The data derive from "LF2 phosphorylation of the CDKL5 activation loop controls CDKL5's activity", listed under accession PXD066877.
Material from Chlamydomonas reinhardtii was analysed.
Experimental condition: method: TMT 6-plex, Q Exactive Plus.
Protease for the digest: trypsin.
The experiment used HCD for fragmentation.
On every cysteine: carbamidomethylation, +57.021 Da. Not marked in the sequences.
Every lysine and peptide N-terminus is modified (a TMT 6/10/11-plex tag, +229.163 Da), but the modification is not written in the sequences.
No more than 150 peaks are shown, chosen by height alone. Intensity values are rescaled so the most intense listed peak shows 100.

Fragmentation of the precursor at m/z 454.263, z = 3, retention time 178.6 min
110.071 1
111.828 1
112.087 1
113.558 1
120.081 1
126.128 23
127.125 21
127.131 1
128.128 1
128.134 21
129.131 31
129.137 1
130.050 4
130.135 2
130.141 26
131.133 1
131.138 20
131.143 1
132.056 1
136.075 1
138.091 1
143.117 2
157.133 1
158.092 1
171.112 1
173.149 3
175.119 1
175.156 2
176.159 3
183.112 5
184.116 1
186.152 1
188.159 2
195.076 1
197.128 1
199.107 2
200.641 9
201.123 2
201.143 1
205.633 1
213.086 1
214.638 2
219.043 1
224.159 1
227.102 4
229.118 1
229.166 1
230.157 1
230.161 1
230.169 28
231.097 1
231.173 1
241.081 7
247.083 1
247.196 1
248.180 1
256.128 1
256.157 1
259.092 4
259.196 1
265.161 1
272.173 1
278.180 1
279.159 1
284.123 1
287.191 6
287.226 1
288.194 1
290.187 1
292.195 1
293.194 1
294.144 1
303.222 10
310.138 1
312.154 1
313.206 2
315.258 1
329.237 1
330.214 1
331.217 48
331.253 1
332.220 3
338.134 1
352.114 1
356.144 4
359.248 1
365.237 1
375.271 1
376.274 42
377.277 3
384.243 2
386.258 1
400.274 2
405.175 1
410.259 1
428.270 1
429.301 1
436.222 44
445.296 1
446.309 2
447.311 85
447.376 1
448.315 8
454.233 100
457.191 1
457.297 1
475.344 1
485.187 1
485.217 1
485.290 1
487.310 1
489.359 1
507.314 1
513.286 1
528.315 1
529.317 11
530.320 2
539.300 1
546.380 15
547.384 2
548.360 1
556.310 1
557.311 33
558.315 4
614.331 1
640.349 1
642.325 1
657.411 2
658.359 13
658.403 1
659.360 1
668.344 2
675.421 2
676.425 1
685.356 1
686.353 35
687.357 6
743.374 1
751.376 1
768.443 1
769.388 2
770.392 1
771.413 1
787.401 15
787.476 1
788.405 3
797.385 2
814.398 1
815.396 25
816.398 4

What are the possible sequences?
TPEEEVAK [0.99]

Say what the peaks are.
126.128 reporter, 127.125 reporter, 127.131 reporter, 128.128 reporter, 128.134 reporter, 129.131 reporter, 129.137 reporter, 130.135 reporter, 130.141 reporter, 131.133 reporter, 131.138 reporter, 131.143 reporter, 143.117 VA-CO internal, 171.112 VA internal, 199.107 PE-CO internal, 201.123 EV-CO internal, 224.159 y2^2, 227.102 PE internal, 229.118 EV internal, 230.169 intact tag, 231.097 EE-CO internal, 231.173 intact tag+i, 241.081 EE-H2O internal, 259.092 EE internal, 303.222 a1, 331.217 b1, 332.220 b1+i, 338.134 PEE-H2O internal, 356.144 PEE internal, 359.248 y1-NH3, 376.274 y1, 377.277 y1+i, 400.274 a2, 410.259 b2-H2O, 428.270 b2, 429.301 y2-H2O, 447.311 y2, 448.315 y2+i, 485.187 PEEE internal, 529.317 a3, 530.320 a3+i, 539.300 b3-H2O, 546.380 y3, 547.384 y3+i, 557.311 b3, 558.315 b3+i, 657.411 y4-H2O, 658.359 a4, 659.360 a4+i, 668.344 b4-H2O, 675.421 y4, 676.425 y4+i, 686.353 b4, 687.357 b4+i, 787.401 a5, 788.405 a5+i, 797.385 b5-H2O, 815.396 b5, 816.398 b5+i